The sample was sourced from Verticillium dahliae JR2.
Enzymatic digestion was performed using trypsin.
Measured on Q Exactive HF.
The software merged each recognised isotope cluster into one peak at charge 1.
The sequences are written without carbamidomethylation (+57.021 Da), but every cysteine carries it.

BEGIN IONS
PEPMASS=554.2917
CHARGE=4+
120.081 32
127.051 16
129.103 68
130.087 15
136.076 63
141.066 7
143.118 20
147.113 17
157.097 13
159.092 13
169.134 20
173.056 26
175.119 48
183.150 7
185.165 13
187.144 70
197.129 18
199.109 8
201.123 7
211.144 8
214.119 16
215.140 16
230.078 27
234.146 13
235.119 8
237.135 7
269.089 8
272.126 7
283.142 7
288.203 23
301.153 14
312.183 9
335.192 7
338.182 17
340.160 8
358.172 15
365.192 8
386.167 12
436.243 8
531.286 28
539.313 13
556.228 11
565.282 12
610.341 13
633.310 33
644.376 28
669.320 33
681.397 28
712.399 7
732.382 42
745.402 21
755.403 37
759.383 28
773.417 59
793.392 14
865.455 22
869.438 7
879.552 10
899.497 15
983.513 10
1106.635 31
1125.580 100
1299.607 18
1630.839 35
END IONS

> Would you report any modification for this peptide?
No reportable modification.

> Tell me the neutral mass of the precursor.
The neutral mass is 2213.138 Da, from (m/z − 1.00728) × 4.

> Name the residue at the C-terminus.
Arginine (R)

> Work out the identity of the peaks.
1125.580 is y10, 129.103 is a2, 175.119 is y1, 1630.839 is y15, 120.081 is imm F, 759.383 is y14 2+, 230.078 is internal GDG, 865.455 is y16 2+, 214.119 is internal GGV, 358.172 is a5, 899.497 is y8, 157.097 is b2, 539.313 is y4, 610.341 is y5, 386.167 is b5, 312.183 is y2, 365.192 is internal NLH, 272.126 is b3

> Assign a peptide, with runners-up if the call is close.
VGDGGVVLTGPHPEFAAANLHR (99%)

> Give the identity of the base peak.
mz=1125.580; ion=y10; description=the last 10 residues (PEFAAANLHR), charge 1+

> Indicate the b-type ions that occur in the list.
b2, b3 and b5.